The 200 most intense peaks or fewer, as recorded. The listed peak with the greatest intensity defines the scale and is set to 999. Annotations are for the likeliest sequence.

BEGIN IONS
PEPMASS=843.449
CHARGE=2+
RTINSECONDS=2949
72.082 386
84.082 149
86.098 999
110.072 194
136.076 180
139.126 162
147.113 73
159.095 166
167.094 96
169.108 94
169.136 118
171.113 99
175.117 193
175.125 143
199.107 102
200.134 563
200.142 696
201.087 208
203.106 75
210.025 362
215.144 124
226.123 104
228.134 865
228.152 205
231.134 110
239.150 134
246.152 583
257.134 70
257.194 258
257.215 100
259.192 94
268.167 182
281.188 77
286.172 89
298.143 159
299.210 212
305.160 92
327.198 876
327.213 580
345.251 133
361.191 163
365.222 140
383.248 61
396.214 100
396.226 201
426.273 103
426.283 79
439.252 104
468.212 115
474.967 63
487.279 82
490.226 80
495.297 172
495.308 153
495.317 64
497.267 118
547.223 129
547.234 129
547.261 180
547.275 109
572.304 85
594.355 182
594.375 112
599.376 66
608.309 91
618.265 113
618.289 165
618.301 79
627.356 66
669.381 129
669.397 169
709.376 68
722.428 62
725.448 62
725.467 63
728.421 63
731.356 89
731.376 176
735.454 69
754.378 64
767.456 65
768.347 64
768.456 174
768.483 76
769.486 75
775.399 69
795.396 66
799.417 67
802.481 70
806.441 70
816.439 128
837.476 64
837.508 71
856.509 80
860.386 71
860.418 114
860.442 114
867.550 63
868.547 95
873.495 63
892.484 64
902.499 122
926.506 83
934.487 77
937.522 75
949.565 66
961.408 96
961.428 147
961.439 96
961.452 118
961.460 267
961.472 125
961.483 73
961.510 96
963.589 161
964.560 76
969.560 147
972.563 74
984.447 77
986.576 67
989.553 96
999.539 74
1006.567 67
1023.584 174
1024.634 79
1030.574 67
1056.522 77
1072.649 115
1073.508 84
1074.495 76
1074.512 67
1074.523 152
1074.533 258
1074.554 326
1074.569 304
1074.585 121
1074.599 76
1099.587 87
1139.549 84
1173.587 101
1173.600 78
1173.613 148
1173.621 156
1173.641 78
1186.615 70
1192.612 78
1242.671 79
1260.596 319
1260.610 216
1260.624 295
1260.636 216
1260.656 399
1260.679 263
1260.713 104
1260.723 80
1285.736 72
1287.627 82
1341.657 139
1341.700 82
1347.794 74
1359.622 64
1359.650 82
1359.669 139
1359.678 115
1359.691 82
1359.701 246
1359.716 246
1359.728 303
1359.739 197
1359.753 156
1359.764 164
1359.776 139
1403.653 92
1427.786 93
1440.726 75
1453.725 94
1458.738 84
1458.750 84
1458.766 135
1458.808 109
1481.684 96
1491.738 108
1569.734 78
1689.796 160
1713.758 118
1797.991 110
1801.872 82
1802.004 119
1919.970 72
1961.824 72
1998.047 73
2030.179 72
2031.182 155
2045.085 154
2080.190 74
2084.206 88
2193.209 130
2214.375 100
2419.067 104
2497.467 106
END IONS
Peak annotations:
  175.117 y1 +R
  246.152 y2 +A
  490.226 y4 +ED
  618.289 y6 +AG
  731.376 y7 +L
  860.418 y8 +E
  961.460 y9 +T
  1074.533 y10 +L
  1173.613 y11 +V
  1260.636 y12 +S
  1359.716 y13 +V
  1458.766 y14 +V
  228.134 b2 +NL
  327.198 b3 +V
  426.273 b4 +V
  725.448 b7 +SVL
  1056.522 y10-H2O
  1341.700 y13-H2O
  495.297 b5-H2O
  594.355 b6-H2O
  937.522 b9-H2O
  200.142 a2
  299.210 a3
  72.082 imm V
  86.098 imm L/I
Proposed sequence: NLVVSVLTELAGEDAR (confident, 99%)
Modifications: none
Monoisotopic mass: 1684.8996 Da
Matched intensity: 26%
Bond coverage: 12 of 15
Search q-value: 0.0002
Measured neutral mass: 1684.883 Da

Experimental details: The sample was prepared from Streptomyces globisporus. Conditions of this sample: material: mycelium; setting: rhizosphere isolate of wild medicinal plants; medium: ISP-4 broth; time: 3 days growth; extract: intracellular proteins, tryptic digest. The protein sample was treated with trypsin for digestion. Instrument = TripleTOF 5600.